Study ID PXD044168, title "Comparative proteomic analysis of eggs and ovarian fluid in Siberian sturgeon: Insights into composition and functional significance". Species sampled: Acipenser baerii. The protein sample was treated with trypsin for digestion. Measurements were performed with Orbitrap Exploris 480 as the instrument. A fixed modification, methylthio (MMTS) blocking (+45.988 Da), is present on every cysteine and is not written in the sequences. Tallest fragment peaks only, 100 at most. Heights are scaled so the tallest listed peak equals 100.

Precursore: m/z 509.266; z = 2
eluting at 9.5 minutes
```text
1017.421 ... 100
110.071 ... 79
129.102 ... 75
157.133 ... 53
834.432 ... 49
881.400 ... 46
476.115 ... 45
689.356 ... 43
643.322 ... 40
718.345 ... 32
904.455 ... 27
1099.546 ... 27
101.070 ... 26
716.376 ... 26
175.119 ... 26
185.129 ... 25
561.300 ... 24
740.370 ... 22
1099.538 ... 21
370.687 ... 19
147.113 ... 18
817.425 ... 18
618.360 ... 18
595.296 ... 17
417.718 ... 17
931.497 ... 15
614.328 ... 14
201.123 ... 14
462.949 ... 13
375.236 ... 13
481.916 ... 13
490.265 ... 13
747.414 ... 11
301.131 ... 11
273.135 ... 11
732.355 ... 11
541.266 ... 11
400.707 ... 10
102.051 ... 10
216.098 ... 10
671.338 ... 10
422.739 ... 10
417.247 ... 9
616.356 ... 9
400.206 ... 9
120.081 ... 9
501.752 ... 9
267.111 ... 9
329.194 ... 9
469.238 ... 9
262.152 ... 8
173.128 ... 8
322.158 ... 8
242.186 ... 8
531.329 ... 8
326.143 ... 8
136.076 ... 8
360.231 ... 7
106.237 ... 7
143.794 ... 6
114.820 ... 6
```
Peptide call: LSQQADLSR, 0.90
Modified residues: none | Elemental formula: C41H72N14O16 | Calculated monoisotopic mass: 1016.5251 Da | Bond coverage: 8 of 8 | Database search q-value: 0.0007 | Order not fixed by the main ion series: none
Peak assignments: 101.070 imm Q, 173.128 a2, 175.119 y1, 201.123 b2, 262.152 y2, 375.236 y3, 400.206 y7-H2O²⁺, 490.265 y4, 561.300 y5, 689.356 y6, 817.425 y7, 904.455 y8